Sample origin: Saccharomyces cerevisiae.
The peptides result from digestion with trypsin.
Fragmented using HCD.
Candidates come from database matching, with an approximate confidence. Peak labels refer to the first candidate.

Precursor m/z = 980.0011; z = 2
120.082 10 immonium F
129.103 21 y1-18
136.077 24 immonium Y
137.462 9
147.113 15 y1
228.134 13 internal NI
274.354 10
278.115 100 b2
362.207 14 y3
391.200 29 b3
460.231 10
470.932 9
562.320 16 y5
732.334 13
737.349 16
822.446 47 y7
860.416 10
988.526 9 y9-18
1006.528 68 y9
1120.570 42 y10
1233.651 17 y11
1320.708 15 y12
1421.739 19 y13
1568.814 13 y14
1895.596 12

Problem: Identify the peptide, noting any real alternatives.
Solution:
* YNIFTSINPSPYSITNK, probability 0.99

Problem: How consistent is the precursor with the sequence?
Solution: Error in ppm: +4.6 (calculated m/z 979.9965).

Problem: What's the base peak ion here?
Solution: The ion b2 gives the peak at m/z 278.115; it corresponds to the first 2 residues (YN), charge 1+.

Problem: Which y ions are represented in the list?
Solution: y1, y3, y5, y7, y9, y10, y11, y12, y13 and y14.

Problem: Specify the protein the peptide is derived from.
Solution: Glutamyl-tRNA(Gln) amidotransferase subunit A, mitochondrial (HER2, Q03557), residues 21 to 37.